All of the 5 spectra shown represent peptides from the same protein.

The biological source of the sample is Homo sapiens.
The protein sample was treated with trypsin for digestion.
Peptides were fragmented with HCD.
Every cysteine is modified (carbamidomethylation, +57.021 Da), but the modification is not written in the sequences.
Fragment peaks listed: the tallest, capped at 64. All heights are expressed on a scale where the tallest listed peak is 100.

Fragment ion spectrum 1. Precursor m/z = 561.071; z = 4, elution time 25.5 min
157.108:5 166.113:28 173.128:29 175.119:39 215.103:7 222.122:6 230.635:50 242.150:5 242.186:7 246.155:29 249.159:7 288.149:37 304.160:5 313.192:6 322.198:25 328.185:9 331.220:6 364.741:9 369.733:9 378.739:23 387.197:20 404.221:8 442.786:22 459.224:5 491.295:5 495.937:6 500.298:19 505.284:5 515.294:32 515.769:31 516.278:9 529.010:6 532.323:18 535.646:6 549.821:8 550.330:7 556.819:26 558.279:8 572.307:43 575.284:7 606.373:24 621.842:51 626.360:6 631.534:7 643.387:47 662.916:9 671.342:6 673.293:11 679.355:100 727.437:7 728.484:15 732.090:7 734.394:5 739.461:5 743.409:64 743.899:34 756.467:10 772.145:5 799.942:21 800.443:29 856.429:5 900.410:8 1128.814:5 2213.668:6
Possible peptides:
- RTEKKLKDVLLQVDDERR | very high
Annotation:
157.108 5 y1-18
166.113 28 y2(2+)
173.128 29 ?
175.119 39 y1
215.103 7 int(DV)
222.122 6 y3-17(2+)
230.635 50 y3(2+)
242.150 5 int(LQ)
242.186 7 int(KL)
246.155 29 ?
249.159 7 ?
288.149 37 y4(2+)
304.160 5 ?
313.192 6 b5-18(2+)
322.198 25 b5(2+)
328.185 9 int(DVL)
331.220 6 y2
364.741 9 ?
369.733 9 b6-18(2+)
378.739 23 b6(2+)
387.197 20 b3
404.221 8 ?
442.786 22 b7(2+)
459.224 5 y7(2+)
491.295 5 b8-18(2+)
495.937 6 y12(3+)
500.298 19 b8(2+)
505.284 5 ?
515.294 32 b4
515.769 31 y8(2+)
516.278 9 ?
529.010 6 ?
532.323 18 ?
535.646 6 ?
549.821 8 ?
550.330 7 ?
556.819 26 precursor-17(4+)
558.279 8 ?
572.307 43 y9(2+)
575.284 7 y4
606.373 24 b10(2+)
621.842 51 y10(2+)
626.360 6 b5-17
631.534 7 ?
643.387 47 b5
662.916 9 b11(2+)
671.342 6 ?
673.293 11 y5-17
679.355 100 y11(2+)
727.437 7 ?
728.484 15 ?
732.090 7 ?
734.394 5 y12-18(2+)
739.461 5 ?
743.409 64 y12(2+)
743.899 34 ?
756.467 10 b6
772.145 5 ?
799.942 21 y13(2+)
800.443 29 y13(2+)+i
856.429 5 ?
900.410 8 y7-17
1128.814 5 ?
2213.668 6 ?

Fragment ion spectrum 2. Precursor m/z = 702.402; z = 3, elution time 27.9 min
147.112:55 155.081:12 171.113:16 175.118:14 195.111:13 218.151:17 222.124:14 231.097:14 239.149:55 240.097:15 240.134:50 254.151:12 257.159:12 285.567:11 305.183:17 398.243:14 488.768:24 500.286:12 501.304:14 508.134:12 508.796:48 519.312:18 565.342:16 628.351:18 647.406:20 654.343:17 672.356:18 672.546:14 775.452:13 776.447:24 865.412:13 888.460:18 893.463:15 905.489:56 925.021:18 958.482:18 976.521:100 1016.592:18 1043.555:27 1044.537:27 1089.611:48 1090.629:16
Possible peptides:
- KQKKFDQLLAEEKTISAK | very high
Annotation:
147.112 55 y1
155.081 12 ?
171.113 16 ?
175.118 14 ?
195.111 13 ?
218.151 17 y2
222.124 14 ?
231.097 14 ?
239.149 55 b2-18
240.097 15 ?
240.134 50 b2-17
254.151 12 ?
257.159 12 b2
285.567 11 ?
305.183 17 y3
398.243 14 ?
488.768 24 y9(2+)
500.286 12 b8-17(2+)
501.304 14 y5-18
508.134 12 ?
508.796 48 b8(2+)
519.312 18 y5
565.342 16 b9(2+)
628.351 18 ?
647.406 20 y6
654.343 17 ?
672.356 18 ?
672.546 14 ?
775.452 13 b6
776.447 24 y7
865.412 13 ?
888.460 18 y8-17
893.463 15 ?
905.489 56 y8
925.021 18 y16(2+)
958.482 18 ?
976.521 100 y9
1016.592 18 b8
1043.555 27 ?
1044.537 27 ?
1089.611 48 y10
1090.629 16 ?

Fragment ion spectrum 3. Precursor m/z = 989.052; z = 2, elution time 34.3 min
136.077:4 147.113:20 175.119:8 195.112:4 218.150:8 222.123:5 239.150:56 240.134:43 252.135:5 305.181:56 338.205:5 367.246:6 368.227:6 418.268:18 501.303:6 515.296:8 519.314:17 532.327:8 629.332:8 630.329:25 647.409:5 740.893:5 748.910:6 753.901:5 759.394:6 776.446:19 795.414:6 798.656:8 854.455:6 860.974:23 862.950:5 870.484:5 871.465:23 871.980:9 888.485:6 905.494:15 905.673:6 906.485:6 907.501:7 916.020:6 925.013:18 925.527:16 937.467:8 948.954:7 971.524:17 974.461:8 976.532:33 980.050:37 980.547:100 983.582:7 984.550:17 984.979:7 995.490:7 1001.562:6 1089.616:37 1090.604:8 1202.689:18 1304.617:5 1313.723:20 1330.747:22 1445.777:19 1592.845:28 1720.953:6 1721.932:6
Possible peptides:
- QKKFDQLLAEEKTISAK | very high
Annotation:
136.077 4 ?
147.113 20 y1
175.119 8 ?
195.112 4 ?
218.150 8 y2
222.123 5 ?
239.150 56 b2-18
240.134 43 b2-17
252.135 5 ?
305.181 56 y3
338.205 5 ?
367.246 6 b3-18
368.227 6 b3-17
418.268 18 y4
501.303 6 y5-18
515.296 8 b4-17
519.314 17 y5
532.327 8 b4
629.332 8 b5-18
630.329 25 b5-17
647.409 5 y6
740.893 5 ?
748.910 6 ?
753.901 5 ?
759.394 6 ?
776.446 19 y7
795.414 6 ?
798.656 8 ?
854.455 6 ?
860.974 23 y15(2+)
862.950 5 ?
870.484 5 b7-18
871.465 23 b7-17
871.980 9 b15-17(2+)
888.485 6 b7
905.494 15 y8
905.673 6 ?
906.485 6 ?
907.501 7 b16-17(2+)
916.020 6 y16-18(2+)
925.013 18 y16(2+)
925.527 16 ?
937.467 8 ?
948.954 7 ?
971.524 17 ?
974.461 8 ?
976.532 33 y9
980.050 37 precursor-18(2+)
980.547 100 precursor-17(2+)
983.582 7 b8-18
984.550 17 b8-17
984.979 7 ?
995.490 7 ?
1001.562 6 b8
1089.616 37 y10
1090.604 8 ?
1202.689 18 y11
1304.617 5 ?
1313.723 20 y12-17
1330.747 22 y12
1445.777 19 y13
1592.845 28 y14
1720.953 6 y15
1721.932 6 ?

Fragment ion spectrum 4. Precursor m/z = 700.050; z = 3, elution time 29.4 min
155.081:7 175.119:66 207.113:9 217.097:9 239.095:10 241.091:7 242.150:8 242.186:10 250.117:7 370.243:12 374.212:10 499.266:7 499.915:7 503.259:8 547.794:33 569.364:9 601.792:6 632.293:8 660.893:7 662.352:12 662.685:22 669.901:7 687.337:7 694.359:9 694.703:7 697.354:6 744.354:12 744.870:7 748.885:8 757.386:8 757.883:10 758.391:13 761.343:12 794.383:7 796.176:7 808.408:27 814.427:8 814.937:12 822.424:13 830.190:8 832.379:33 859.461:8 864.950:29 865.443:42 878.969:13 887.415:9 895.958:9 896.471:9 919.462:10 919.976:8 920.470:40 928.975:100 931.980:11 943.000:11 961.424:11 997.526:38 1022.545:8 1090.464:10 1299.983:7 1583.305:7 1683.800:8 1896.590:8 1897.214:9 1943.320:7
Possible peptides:
- LKQLKRQLEEAEEEAQR | high
Annotation:
155.081 7 ?
175.119 66 y1
207.113 9 ?
217.097 9 ?
239.095 10 ?
241.091 7 ?
242.150 8 int(QL)
242.186 10 b2
250.117 7 ?
370.243 12 b3
374.212 10 y3
499.266 7 ?
499.915 7 ?
503.259 8 y4
547.794 33 ?
569.364 9 b9(2+)
601.792 6 ?
632.293 8 y5
660.893 7 b11-17(2+)
662.352 12 y16(3+)
662.685 22 y16(3+)+i
669.901 7 ?
687.337 7 ?
694.359 9 precursor-17(3+)
694.703 7 ?
697.354 6 ?
744.354 12 y12(2+)
744.870 7 ?
748.885 8 ?
757.386 8 ?
757.883 10 ?
758.391 13 ?
761.343 12 y6
794.383 7 ?
796.176 7 ?
808.408 27 y13(2+)
814.427 8 ?
814.937 12 ?
822.424 13 ?
830.190 8 ?
832.379 33 y7
859.461 8 ?
864.950 29 y14(2+)
865.443 42 ?
878.969 13 ?
887.415 9 ?
895.958 9 ?
896.471 9 ?
919.462 10 ?
919.976 8 y15-18(2+)
920.470 40 y15-17(2+)
928.975 100 y15(2+)
931.980 11 ?
943.000 11 ?
961.424 11 y8
997.526 38 ?
1022.545 8 ?
1090.464 10 y9
1299.983 7 ?
1583.305 7 ?
1683.800 8 ?
1896.590 8 ?
1897.214 9 ?
1943.320 7 ?

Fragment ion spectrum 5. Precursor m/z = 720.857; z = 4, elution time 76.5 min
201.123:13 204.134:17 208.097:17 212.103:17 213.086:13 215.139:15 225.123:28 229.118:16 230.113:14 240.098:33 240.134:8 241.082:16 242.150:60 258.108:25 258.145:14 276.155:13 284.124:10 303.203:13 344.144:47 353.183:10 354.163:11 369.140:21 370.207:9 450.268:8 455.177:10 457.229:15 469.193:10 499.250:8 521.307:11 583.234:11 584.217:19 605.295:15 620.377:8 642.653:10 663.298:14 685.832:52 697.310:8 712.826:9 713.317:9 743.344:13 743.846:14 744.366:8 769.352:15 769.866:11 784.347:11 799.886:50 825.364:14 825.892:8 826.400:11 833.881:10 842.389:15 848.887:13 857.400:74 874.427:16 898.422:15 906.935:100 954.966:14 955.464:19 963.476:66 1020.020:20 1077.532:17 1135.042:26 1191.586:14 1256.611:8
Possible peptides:
- LQQELDDLLVDLDHQRQSACNLEK | very high
Annotation:
201.123 13 int(LD-28)
204.134 17 ?
208.097 17 ?
212.103 17 ?
213.086 13 ?
215.139 15 ?
225.123 28 b2-17
229.118 16 int(LD)
230.113 14 int(QE-28)
240.098 33 int(QE-18)
240.134 8 ?
241.082 16 ?
242.150 60 b2
258.108 25 int(QE)
258.145 14 y2-18
276.155 13 y2
284.124 10 ?
303.203 13 ?
344.144 47 int(LDD)
353.183 10 b3-17
354.163 11 ?
369.140 21 ?
370.207 9 b3
450.268 8 ?
455.177 10 ?
457.229 15 int(LDDL)
469.193 10 ?
499.250 8 b4
521.307 11 ?
583.234 11 ?
584.217 19 ?
605.295 15 ?
620.377 8 ?
642.653 10 y16(3+)
663.298 14 ?
685.832 52 y11(2+)
697.310 8 ?
712.826 9 ?
713.317 9 ?
743.344 13 y12(2+)
743.846 14 y12(2+)+i
744.366 8 ?
769.352 15 ?
769.866 11 ?
784.347 11 ?
799.886 50 y13(2+)
825.364 14 b7-17
825.892 8 ?
826.400 11 ?
833.881 10 ?
842.389 15 b7
848.887 13 y14-17(2+)
857.400 74 y14(2+)
874.427 16 ?
898.422 15 y15-17(2+)
906.935 100 y15(2+)
954.966 14 y16-17(2+)
955.464 19 b8
963.476 66 y16(2+)
1020.020 20 y17(2+)
1077.532 17 y18(2+)
1135.042 26 y19(2+)
1191.586 14 y20(2+)
1256.611 8 ?

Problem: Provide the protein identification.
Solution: Myosin-9 (MYH9, P35579).